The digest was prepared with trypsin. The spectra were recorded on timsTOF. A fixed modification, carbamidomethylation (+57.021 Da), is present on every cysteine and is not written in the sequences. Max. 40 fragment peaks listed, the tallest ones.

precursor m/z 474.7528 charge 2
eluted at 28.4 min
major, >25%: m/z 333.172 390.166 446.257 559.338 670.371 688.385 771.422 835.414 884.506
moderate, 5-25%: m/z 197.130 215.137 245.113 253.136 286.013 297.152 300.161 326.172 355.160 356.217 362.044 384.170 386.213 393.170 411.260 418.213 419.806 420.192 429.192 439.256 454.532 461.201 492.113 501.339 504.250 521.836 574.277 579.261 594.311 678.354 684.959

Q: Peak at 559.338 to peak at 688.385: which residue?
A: Taking the difference yields 129.047, in agreement with glutamate (E), residue mass 129.043.

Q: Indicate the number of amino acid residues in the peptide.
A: It contains 8 residues.

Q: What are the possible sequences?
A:
#1 LM[+15.9949]EILADK [very strong]

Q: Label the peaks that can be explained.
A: y2-NH3 = 245.113 | y3 = 333.172 | EIL internal = 356.217 | y7-CH4SO^2 = 386.213 | b3 = 390.166 | y7^2 = 418.213 | y4 = 446.257 | y5 = 559.338 | y6-H2O = 670.371 | y6 = 688.385 | y7-CH4SO = 771.422 | y7 = 835.414

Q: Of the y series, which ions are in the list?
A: y3, y4, y5, y6 and y7.

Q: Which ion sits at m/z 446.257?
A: m/z 446.257 represents y4, namely the last 4 residues (LADK), charge 1+.

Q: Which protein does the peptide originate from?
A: Ribosome binding protein 1 (RRBP1, F1MDC1), residues 822 to 829.